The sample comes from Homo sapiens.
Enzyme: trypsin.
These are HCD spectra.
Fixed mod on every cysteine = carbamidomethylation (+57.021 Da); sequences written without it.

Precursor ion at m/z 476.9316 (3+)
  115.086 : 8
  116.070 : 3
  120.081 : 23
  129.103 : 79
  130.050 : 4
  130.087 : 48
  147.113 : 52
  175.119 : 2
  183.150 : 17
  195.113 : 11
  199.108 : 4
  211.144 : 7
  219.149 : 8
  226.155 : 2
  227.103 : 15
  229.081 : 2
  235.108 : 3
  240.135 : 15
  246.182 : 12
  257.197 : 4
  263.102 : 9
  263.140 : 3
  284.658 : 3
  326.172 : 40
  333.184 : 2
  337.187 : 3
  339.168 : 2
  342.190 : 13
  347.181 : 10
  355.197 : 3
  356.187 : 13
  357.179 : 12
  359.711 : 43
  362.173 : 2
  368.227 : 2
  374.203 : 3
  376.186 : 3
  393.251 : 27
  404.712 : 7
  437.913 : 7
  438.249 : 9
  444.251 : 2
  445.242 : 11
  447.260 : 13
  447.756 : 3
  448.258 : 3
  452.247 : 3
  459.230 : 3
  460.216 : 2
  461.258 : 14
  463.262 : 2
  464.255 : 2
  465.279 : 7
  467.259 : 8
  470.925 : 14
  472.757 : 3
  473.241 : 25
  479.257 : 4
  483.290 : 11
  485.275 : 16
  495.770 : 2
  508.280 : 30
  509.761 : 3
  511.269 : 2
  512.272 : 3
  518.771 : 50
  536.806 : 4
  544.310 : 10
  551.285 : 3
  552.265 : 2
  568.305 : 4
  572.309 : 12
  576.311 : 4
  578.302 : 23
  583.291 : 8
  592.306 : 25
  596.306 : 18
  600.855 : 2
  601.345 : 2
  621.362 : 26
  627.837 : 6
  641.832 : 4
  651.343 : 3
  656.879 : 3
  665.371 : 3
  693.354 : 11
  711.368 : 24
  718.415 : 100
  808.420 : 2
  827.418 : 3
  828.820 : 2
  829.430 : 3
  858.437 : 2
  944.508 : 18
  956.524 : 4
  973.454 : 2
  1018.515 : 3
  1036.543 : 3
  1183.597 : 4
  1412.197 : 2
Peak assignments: y6 718.415, y1-H2O 129.103, y1 147.113, b9++ 518.771, y1-NH3 130.087, y6++ 359.711, int PLD 326.172, y4 508.280, y3 393.251, y5 621.362, b10++ 592.306, int PLDF 473.241, b6 711.368, imm(F) 120.081, y8 944.508, int PL-CO 183.150, b4 485.275, int PE 227.103, b8++ 461.258, p-H2O+++ 470.925, b6++ 356.187, b3 357.179, int PLDFV 572.309, y2 246.182, int EKKP 483.290, b6-H2O 693.354, b6-H2O++ 347.181, int DF 263.102, b10-H2O++ 583.291, b4-H2O 467.259, b7++ 404.712, int PL 211.144, b10 1183.597, int PE-CO 199.108, y9++ 536.806, b11++ 641.832, int KK 257.197, b8-H2O++ 452.247, int LDF 376.186, int KPE 355.197, y8++ 472.757, b9-H2O++ 509.761, b9 1036.543, int DF-CO 235.108, y11++ 665.371, int KPE-H2O 337.187, b9-H2O 1018.515, y10++ 600.855, b7 808.420, int KP 226.155, b3-H2O 339.168, b2 229.081, int PEPLD 552.265, int DFV 362.173
Top candidate: (ac)-GEKKPEPLDFVK
How sure: 99%
Source protein: Zinc finger protein Pegasus (IKZF5, Q9H5V7)
Residues: 2-13
Protein's organism: Homo sapiens